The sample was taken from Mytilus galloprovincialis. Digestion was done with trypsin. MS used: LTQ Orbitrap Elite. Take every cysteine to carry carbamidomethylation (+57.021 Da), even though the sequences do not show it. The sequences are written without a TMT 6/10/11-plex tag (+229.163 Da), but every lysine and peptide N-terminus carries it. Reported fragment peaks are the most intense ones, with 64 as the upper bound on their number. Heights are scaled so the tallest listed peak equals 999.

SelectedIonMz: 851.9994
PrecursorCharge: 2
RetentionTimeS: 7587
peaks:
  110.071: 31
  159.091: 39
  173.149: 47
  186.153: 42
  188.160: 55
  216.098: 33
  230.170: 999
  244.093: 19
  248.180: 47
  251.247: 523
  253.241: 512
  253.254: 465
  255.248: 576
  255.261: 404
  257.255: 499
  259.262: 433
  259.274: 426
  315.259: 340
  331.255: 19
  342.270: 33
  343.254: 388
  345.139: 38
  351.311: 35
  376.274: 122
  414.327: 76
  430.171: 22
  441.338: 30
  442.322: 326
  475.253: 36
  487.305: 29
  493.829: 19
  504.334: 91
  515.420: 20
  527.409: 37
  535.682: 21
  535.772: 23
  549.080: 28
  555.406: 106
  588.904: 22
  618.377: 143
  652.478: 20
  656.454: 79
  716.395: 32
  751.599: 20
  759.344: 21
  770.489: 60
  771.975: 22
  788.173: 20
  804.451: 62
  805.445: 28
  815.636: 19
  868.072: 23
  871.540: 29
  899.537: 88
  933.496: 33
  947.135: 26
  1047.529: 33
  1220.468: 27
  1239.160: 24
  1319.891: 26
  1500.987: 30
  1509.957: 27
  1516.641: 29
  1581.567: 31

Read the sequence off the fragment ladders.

A precursor at m/z 851.9994 with charge 2+ means a neutral mass of 1701.984 Da.

y series (read from the C-terminus; start 19.018, water plus a proton):
y1 376.274: +357.256 = K(+229.16)
y2 504.334: +128.060 = Q
y3 618.377: +114.043 = N
y4 804.451: +186.074 = W
y5 933.496: +129.045 = E
The whole peptide (MH+) lies 769.50 above the last y ion, matching a stretch that the mass alone does not identify

Reading from the N-terminal end, the b series starts at a proton (1.007):
b1 343.254: +342.247 = L/I with the terminal +229.16
b2 442.322: +99.068 = V
b3 555.406: +113.084 = L/I
b4 656.454: +101.048 = T
b5 770.489: +114.035 = N
b6 899.537: +129.048 = E

The peptide assignment is IVLTNEWNQK, for which the calculated mass is 1701.982 Da. The ladders do not distinguish L from I.

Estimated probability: 99%
Ions assigned: 159.091: W immonium, 230.170: cleaved tag, 315.259: a(1), 343.254: b(1), 345.139: int(TNE), 376.274: y(1), 414.327: a(2), 430.171: int(NEW), 442.322: b(2), 487.305: y(2)-NH3, 504.334: y(2), 527.409: a(3), 555.406: b(3), 618.377: y(3), 656.454: b(4), 770.489: b(5), 804.451: y(4), 871.540: a(6), 899.537: b(6), 933.496: y(5)